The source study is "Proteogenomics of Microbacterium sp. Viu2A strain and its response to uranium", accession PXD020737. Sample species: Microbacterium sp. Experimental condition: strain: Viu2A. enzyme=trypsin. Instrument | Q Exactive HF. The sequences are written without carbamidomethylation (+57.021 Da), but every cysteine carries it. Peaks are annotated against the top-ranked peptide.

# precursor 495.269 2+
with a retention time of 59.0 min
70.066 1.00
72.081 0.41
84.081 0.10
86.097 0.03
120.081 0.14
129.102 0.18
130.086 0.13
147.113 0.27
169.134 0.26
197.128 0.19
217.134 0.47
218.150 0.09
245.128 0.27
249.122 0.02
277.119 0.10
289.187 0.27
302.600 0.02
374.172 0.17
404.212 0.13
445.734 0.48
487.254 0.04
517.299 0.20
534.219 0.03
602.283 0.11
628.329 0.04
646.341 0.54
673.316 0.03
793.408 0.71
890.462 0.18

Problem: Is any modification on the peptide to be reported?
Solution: No, none to report.

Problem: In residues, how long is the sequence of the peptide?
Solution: 9 residues.

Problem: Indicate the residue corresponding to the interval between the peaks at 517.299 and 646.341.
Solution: The difference is 129.042, which corresponds to glutamate (E), residue mass 129.043.

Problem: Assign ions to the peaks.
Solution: imm P = 70.066, imm V = 72.081, imm K-17 = 84.081, imm L/I = 86.097, imm F = 120.081, y1-18 = 129.102, y1-17 = 130.086, y1 = 147.113, a2 = 169.134, b2 = 197.128, PF-28 internal = 217.134, y2 = 218.150, PF internal = 245.128, FE-28 internal = 249.122, FE internal = 277.119, y3 = 289.187, PFE internal = 374.172, y4 = 404.212, y8(2+) = 445.734, PFEI internal = 487.254, y5 = 517.299, PFEID internal = 602.283, y6-18 = 628.329, y6 = 646.341, PFEIDA internal = 673.316, y7 = 793.408, y8 = 890.462

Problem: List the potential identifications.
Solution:
1) VPFEIDAAK	99%

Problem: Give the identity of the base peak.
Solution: The signal at m/z 70.066 is annotated imm P: the immonium ion of proline.

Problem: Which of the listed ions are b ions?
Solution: b2.